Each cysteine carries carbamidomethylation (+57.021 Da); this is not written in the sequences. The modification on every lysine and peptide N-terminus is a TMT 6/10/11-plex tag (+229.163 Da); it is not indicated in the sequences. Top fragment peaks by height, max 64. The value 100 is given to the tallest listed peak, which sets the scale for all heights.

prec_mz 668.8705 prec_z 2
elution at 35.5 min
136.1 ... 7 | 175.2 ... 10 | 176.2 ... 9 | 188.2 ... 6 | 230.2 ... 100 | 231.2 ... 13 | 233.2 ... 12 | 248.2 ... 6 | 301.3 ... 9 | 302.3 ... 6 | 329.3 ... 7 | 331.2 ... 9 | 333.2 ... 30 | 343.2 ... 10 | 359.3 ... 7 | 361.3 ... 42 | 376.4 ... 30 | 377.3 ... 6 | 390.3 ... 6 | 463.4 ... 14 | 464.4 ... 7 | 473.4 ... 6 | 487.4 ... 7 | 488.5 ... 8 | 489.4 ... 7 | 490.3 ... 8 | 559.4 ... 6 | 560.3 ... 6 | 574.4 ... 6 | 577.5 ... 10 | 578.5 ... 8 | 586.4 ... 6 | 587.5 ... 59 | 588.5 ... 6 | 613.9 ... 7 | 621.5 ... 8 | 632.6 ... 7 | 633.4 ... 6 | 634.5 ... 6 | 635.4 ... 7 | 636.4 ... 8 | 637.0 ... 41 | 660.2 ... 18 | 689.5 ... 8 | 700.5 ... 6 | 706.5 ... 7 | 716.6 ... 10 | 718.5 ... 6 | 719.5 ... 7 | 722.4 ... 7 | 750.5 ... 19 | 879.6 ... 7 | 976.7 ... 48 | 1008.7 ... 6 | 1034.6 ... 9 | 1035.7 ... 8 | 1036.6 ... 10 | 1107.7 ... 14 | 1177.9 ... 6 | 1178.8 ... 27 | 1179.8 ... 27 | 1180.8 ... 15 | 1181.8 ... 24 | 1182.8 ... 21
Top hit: MPYEPNK
P(correct): 95%
Alternative assignments: MPEM[Oxidation]NIK (5%)
Another sequence also explains some of the peaks.
Mods: only the fixed ones
Chemical formula: C55[13C]8H99N11[15N]2O16S
Error: +0.1 ppm
Explained intensity: 35%
Precursor neutral mass: 1335.726 Da
Fragment ions (first sequence):
ion	m/z
y3	587.5
y6	976.7
b1	361.3
y1	376.4
a1	333.2
b4	750.5
precursor-18^2+	660.2
y4	716.6
y2	490.3
b3	621.5
a4	722.4
y5	879.6
Y immonium	136.1
y1 M+1	377.3
y3 M+1	588.5
y2-17	473.4

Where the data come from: Organism: Homo sapiens. Proteins were proteolysed with trypsin. The mass spectrometer used was Orbitrap Fusion, with HCD as the fragmentation method. MS2 resolution: low (0.5 m/z tolerance).